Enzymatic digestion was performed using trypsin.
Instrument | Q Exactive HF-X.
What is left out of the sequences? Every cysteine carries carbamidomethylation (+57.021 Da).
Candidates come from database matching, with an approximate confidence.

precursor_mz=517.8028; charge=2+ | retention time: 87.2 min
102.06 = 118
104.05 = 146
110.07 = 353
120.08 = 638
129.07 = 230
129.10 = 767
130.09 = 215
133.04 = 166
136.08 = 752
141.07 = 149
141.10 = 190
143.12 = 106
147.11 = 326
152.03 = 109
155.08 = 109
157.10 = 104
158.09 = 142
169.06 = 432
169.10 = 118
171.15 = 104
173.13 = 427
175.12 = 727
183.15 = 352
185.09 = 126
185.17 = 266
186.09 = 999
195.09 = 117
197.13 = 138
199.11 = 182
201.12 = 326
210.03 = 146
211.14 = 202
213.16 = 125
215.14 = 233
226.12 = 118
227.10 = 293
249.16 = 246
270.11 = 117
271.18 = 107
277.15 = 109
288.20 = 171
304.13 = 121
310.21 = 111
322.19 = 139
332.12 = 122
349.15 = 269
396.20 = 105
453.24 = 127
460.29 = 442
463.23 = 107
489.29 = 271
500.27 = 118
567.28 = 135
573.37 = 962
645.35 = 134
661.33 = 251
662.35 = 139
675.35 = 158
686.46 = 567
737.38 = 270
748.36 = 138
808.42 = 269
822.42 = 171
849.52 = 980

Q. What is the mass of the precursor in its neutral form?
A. In daltons, 1033.591, from (m/z − 1.00728) × 2.

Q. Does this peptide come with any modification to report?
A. No, none to report.

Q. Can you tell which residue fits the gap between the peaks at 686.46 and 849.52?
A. Taking the difference yields 163.06, in agreement with tyrosine (Y), residue mass 163.06.

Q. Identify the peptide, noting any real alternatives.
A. GQYILTALR
Conf.: 99%

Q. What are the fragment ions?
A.
| m/z | ion |
|---|---|
| 136.08 | imm(Y) |
| 158.09 | a2 |
| 169.06 | b2-NH3 |
| 175.12 | y1 |
| 186.09 | b2 |
| 197.13 | internal LT-H2O |
| 215.14 | internal LT |
| 249.16 | internal YI-CO |
| 271.18 | y2-NH3 |
| 277.15 | internal YI |
| 288.20 | y2 |
| 332.12 | b3-NH3 |
| 349.15 | b3 |
| 460.29 | y4 |
| 489.29 | y8^2 |
| 573.37 | y5 |
| 686.46 | y6 |
| 849.52 | y7 |

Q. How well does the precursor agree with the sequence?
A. By calculation the m/z is 517.8033, which means an error of -0.9 ppm.

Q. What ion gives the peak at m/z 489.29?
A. It is y8^2 at m/z 489.29: the last 8 residues (QYILTALR), charge 2+.

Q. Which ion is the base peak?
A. m/z 186.09 = b2; the first 2 residues (GQ), charge 1+.